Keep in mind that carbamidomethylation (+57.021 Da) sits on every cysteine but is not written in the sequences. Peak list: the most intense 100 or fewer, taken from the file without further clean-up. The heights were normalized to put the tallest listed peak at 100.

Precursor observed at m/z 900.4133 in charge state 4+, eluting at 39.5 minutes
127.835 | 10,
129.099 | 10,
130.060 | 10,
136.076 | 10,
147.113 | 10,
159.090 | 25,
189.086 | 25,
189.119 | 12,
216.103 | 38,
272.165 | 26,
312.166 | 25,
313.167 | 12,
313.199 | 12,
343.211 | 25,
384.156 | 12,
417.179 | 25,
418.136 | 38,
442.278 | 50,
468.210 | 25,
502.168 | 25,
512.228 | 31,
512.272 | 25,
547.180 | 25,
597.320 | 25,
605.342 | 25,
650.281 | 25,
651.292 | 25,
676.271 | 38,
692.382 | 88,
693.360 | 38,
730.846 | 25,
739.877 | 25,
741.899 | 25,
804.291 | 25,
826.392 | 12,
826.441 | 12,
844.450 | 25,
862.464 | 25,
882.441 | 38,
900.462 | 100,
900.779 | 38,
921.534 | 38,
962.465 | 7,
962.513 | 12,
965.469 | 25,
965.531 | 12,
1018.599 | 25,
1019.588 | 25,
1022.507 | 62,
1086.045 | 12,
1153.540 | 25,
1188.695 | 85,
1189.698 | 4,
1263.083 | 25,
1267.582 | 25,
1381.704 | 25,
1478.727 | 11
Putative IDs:
* DTLNSYPGLEDIAWCQEEPLNMGSWSYVAPR (prob. 0.90)
Modifications: only the fixed ones
Chemical formula: C159H232N40O52S2
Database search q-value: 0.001
Measured neutral mass: 3597.624 Da
Order taken from the database: D1-L20, S24-W25, A29-R31
Ions assigned:
343.211 → y3
442.278 → y4
605.342 → y5
692.382 → y6
965.469 → y8
1022.507 → y9
1153.540 → y10
1267.582 → y11
730.846 → y13-NH3 2+
189.086 → a2
547.180 → internal CQEE
136.076 → Y immonium
159.090 → W immonium

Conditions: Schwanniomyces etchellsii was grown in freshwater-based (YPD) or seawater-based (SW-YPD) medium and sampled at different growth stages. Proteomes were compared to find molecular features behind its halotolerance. Conditions of this sample: organism: Schwanniomyces etchellsii; strain: CECT 11406; material: yeast cells. Proteolysis was carried out with trypsin. MS/MS acquired on TripleTOF 6600+.